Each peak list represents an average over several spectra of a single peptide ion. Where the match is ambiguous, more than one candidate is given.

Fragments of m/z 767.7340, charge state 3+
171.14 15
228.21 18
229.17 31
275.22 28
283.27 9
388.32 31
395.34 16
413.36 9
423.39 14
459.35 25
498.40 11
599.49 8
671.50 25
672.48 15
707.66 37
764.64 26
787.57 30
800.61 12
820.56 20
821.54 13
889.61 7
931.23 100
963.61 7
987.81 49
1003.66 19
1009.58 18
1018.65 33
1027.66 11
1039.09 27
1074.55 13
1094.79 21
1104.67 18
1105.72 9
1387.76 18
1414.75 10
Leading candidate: LLTLWFNHGDTSEVQTALQK
Confidence: 0.99
PTMs: none; Monoisotopic mass: 2300.1801 Da; Stretches of unproven order: L2-T3, W5-F6, H8-D10, S12-E13, V14-T16, Q19-K20
Fragment annotation: y2 at 275.22; y3 at 388.32; a4 at 413.36; b4-18 at 423.39; y4 at 459.35; b10^2 or a5 at 599.49; y6-17 at 671.50; y13^2 at 707.66; y14^2 at 764.64; y7 at 787.57; y16^2 at 931.23; y17^2 at 987.81; y9 at 1003.66; y19^2 at 1094.79; y10 at 1104.67; y10 13C at 1105.72

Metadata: The sample material stems from Zea mays. Fragmentation technique: HCD. Fragment tolerance: 0.5 m/z.